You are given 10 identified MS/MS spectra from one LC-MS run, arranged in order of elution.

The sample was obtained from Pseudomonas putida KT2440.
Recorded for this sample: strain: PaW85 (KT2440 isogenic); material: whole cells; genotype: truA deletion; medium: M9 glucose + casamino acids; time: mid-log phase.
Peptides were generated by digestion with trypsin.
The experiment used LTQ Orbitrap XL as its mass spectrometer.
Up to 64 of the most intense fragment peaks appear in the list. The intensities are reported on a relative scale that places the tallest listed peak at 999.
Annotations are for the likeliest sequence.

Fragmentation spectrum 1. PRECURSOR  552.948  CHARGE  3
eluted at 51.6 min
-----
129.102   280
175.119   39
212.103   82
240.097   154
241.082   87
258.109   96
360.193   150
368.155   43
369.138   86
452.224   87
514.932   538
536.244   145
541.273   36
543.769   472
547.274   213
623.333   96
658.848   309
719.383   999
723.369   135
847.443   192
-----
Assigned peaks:
175.119,y1 +R
623.333,y11^2
658.848,y12^2 +A
723.369,y13^2 +E
514.932,y14^3 +P
212.103,b2 +NP
547.274,precursor-NH3^3
Best candidate: NPEALKEAEASDARR
Confidence in the match: good
Mods: none | Monoisotopic mass: 1655.8227 Da | Explained intensity: 33% | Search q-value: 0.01

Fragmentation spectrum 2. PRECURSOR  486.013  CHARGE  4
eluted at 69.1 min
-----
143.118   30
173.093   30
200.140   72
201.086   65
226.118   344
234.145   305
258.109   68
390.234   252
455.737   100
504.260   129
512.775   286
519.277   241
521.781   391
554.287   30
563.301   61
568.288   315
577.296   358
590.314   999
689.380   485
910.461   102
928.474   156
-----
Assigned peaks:
234.145,y2 +SK
390.234,y4 +GV
519.277,y5 +E
590.314,y6 +A
689.380,y7 +V
201.086,b2 +EA
928.474,b9
577.296,b11^2 +PQ
910.461,b9-H2O
455.737,b9-H2O^2
504.260,b10-H2O^2
568.288,b11-H2O^2
173.093,a2
200.140,AK internal
226.118,PQ internal
258.109,AEG internal
Best candidate: EAKEKVDGAPQVVAEGVSK
Confidence in the match: good
Mods: none | Monoisotopic mass: 1940.0215 Da | Explained intensity: 83% | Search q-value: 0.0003

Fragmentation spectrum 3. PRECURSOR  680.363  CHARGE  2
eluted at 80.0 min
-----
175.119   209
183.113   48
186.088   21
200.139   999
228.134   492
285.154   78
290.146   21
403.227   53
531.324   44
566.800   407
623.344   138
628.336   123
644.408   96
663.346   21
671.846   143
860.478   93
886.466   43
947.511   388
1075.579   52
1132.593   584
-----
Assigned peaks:
175.119,y1 +R
290.146,y2 +D
403.227,y3 +I
531.324,y4 +K
644.408,y5 +L
860.478,y7 +TD
947.511,y8 +S
1075.579,y9 +Q
1132.593,y10 +G
566.800,y10^2
623.344,y11^2 +L
228.134,b2 +NL
285.154,b3 +G
200.139,a2
671.846,precursor-NH3^2
186.088,GQ internal
Best candidate: NLGQSTDLKIDR
Confidence in the match: firm
Mods: none | Monoisotopic mass: 1358.7154 Da | Explained intensity: 94% | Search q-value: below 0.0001

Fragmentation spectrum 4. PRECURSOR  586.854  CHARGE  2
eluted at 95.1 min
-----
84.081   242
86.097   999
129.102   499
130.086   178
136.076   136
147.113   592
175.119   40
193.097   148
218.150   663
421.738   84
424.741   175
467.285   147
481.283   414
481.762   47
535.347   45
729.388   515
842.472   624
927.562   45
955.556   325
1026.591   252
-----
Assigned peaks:
147.113,y1 +K
218.150,y2 +A
729.388,b7
842.472,b8 +L
421.738,b8^2
955.556,b9 +L
1026.591,b10 +A
129.102,y1-H2O
130.086,y1-NH3
481.283,b5-H2O
927.562,a9
84.081,imm(K-NH3)
86.097,imm(L/I)
Best candidate: VRGSVTELLAK
Confidence in the match: good
Mods: none | Monoisotopic mass: 1171.6925 Da | Explained intensity: 88% | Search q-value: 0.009

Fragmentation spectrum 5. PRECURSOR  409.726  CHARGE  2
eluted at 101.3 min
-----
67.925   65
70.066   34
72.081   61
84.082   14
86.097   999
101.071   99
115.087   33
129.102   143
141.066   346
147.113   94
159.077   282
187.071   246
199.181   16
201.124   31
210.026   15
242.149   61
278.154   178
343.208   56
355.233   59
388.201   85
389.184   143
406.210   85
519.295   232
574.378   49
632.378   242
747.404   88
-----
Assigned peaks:
147.113,y1 +K
278.154,y2 +M
406.210,y3 +Q
519.295,y4 +L
632.378,y5 +L
747.404,y6 +D
187.071,b2 +AD
129.102,y1-H2O
388.201,y3-H2O
389.184,y3-NH3
159.077,a2
242.149,LQ internal
355.233,LLQ internal
84.082,imm(K-NH3)
86.097,imm(L/I)
101.071,imm(Q)
Best candidate: ADLLQMK
Confidence in the match: firm
Mods: none | Monoisotopic mass: 817.4368 Da | Explained intensity: 81% | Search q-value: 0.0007

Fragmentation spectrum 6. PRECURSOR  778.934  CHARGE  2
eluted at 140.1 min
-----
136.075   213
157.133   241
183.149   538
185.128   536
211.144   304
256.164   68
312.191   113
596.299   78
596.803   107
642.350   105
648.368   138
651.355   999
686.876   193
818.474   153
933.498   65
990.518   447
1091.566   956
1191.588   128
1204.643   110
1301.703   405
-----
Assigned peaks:
648.368,y6
818.474,y8 +GL
933.498,y9 +D
990.518,y10 +G
1091.566,y11 +T
1204.643,y12 +I
1301.703,y13 +P
651.355,y13^2
686.876,y14^2 +A
185.128,b2 +AL
256.164,b3 +A
642.350,y13-H2O^2
157.133,a2
183.149,PI-CO internal
211.144,PI internal
312.191,PIT internal
Best candidate: ALAPITGDGLSTSVVR
Confidence in the match: firm
Mods: none | Monoisotopic mass: 1555.8570 Da | Explained intensity: 91% | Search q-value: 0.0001

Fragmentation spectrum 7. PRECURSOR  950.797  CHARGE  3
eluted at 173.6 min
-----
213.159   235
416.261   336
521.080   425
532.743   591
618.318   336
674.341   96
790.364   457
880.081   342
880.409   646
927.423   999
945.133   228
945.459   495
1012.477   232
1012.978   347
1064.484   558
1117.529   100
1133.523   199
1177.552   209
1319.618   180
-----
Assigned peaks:
416.261,y3 +QLR
618.318,y5 +SD
790.364,y7 +GD
927.423,y8 +H
1064.484,y9 +H
532.743,y9^2
1177.552,y10 +I
674.341,y12^2 +AV
1012.477,y18^2
1319.618,y23^2
880.081,y23^3
213.159,b2 +LV
945.133,precursor-NH3^3
880.409,y23^3 iso1
1012.978,y18^2 iso1
Best candidate: LVADWNKDEVAFDAVIHHGDSDQLR
Confidence in the match: good
Runners-up: LVADWQKDDVAFDAVIHHGDSDQLR, speculative
The fragments do not clearly separate these candidates.
Mods: none | Monoisotopic mass: 2849.3733 Da | Explained intensity: 83% | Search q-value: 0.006

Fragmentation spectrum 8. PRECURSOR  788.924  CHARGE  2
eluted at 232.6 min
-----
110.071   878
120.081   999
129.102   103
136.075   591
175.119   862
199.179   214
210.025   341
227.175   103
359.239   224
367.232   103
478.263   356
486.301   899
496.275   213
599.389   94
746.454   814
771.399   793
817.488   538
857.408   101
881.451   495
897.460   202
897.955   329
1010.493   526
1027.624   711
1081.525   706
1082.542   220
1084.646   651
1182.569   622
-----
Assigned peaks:
175.119,y1 +R
486.301,y4 +PLT
599.389,y5 +L
746.454,y6 +F
817.488,y7 +A
1027.624,y9 +PL
1084.646,y10 +G
120.081,imm(F)
Best candidate: FTDEGPLAFLPLTR
Confidence in the match: firm
Mods: none | Monoisotopic mass: 1575.8297 Da | Explained intensity: 44% | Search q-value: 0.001

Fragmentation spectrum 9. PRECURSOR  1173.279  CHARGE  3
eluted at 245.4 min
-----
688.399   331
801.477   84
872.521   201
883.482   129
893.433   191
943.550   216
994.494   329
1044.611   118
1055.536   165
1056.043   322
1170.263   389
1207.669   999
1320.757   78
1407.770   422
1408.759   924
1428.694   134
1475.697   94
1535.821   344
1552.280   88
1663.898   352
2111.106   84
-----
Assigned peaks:
688.399,y6
801.477,y7 +I
872.521,y8 +A
943.550,y9 +A
1044.611,y10 +T
1207.669,y11 +Y
1320.757,y12 +I
1407.770,y13 +S
1535.821,y14 +Q
1663.898,y15 +Q
1055.536,y18^2 +PYW
1552.280,y27^2
883.482,b8
1408.759,b13
1056.043,b18^2
Best candidate: TLSLPKDQPQQATPYWQQSIYTAAIIEGLTR
Confidence in the match: good
Mods: none | Monoisotopic mass: 3516.8253 Da | Explained intensity: 80% | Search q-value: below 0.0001

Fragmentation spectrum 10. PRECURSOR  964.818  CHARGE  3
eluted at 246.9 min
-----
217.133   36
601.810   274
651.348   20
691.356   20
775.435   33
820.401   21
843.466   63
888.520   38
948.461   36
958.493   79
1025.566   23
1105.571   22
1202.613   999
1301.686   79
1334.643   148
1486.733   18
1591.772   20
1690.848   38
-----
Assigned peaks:
843.466,y7
958.493,y8 +D
1105.571,y9 +F
1202.613,y10 +P
601.810,y10^2
1301.686,y11 +V
651.348,y11^2
775.435,b7
888.520,b8 +I
1334.643,b12
1591.772,b14 +WA
1690.848,b15 +V
Best candidate: AFLKDSIIEDSDWAVPFDQLNEALR
Confidence in the match: good
Mods: none | Monoisotopic mass: 2891.4341 Da | Explained intensity: 92% | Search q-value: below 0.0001